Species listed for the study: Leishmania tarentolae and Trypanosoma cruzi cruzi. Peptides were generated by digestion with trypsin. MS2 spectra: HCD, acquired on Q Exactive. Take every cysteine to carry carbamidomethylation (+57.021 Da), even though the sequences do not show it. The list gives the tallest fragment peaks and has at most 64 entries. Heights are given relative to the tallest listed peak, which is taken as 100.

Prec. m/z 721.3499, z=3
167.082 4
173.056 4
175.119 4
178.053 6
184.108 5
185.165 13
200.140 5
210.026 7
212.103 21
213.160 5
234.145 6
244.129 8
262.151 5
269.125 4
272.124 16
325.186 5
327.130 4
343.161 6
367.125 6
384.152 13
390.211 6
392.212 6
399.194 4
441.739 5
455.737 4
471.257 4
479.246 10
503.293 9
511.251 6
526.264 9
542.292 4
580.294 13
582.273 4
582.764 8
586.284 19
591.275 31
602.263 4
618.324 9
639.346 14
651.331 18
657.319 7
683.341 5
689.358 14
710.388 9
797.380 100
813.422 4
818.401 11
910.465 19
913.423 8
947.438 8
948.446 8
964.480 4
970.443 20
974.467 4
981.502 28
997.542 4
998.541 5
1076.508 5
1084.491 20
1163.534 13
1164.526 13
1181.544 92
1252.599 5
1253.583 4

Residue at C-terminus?
It is lysine (K).

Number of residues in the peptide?
Residue count: 22.

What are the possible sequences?
- DGVAKDPNIAPNGDFATSSASK - almost certain, 99%

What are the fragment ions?
173.056	b2
184.108	int PN-CO
200.140	int AK
212.103	int PN
234.145	y2
244.129	a3
269.125	int PNG
272.124	b3
325.186	int PNI
327.130	int DPN
343.161	b4
384.152	int PNGD
392.212	y4
399.194	b8²⁺
455.737	b9²⁺
471.257	b5
479.246	y5
580.294	y6
582.273	y12-H2O²⁺
582.764	y12-NH3²⁺
586.284	b6
591.275	y12²⁺
651.331	y7
683.341	b7
797.380	b8
910.465	b9
913.423	y9
964.480	b10-NH3
970.443	y10
981.502	b10
1084.491	y11
1163.534	y12-H2O
1164.526	y12-NH3
1181.544	y12
Likely co-fragmented peptide: IVDQRNSLASGAEEADIQSR, charge 3, m/z 720.36; its peaks: y1 175.119, b2 213.160, y2 262.151, y3 390.211, y4 503.293, y5 618.324, y6 689.358, b7 813.422, y7 818.401, y8 947.438, b9 997.542